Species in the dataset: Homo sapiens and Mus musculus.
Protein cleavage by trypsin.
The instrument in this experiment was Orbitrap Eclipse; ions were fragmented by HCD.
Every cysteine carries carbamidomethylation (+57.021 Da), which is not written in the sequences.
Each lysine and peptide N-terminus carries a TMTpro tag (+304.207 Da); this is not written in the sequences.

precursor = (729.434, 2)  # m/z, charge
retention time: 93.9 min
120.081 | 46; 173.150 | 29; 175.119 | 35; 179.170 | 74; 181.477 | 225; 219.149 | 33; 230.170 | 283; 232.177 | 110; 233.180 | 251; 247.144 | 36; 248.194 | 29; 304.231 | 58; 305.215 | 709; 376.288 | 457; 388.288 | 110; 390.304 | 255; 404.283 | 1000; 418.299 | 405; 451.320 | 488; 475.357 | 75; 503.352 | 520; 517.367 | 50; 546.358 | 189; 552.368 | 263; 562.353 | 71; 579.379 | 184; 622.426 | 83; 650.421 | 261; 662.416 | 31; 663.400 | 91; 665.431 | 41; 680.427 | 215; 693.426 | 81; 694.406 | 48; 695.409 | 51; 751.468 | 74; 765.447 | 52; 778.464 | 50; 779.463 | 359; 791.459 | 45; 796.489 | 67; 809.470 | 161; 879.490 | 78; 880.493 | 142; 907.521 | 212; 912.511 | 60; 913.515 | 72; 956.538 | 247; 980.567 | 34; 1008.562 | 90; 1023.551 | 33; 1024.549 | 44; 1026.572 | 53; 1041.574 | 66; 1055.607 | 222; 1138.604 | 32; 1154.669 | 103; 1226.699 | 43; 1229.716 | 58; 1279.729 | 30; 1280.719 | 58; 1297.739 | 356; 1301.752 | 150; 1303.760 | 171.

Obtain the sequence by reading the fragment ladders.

Charge 2+ and m/z 729.434 put the neutral mass of the precursor at 1456.853 Da.

Series: y; read from: C-terminus; start: water plus a proton (19.018):
y1 451.320: +432.302 = K(+304.21)
y2 579.379: +128.059 = Q
y3 694.406: +115.027 = D
y4 765.447: +71.041 = A
y5 912.511: +147.064 = F
Difference between MH+ and the last y ion: 545.35 = a mass that would fit L/I + Q, after taking off the terminal +304.21

b ladder as read from the N-terminus, with a proton (1.007) as the base:
b1 418.299: +417.292 = L/I with the terminal +304.21
b2 546.358: +128.059 = Q
b3 693.426: +147.068 = F
b ion 879.490: +186.064 = a mass that would fit W, or A + D, or E + G
Difference between MH+ less water and the last b ion: 560.36 = a mass that would fit K(+304.21) + Q

We match the spectrum to IQFADQK, calculated mass 1456.854 Da. The masses do not tell L from I, so that choice is not read from the ladders.

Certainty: 0.99
Labelled peaks:
ion	m/z
immonium F	120.081
cleaved tag	305.215
a1	390.304
b1	418.299
y1	451.320
b2	546.358
y2-17	562.353
y2	579.379
a3	665.431
b3	693.426
y3	694.406
y4	765.447
b5	879.490
y5	912.511
y6-17	1023.551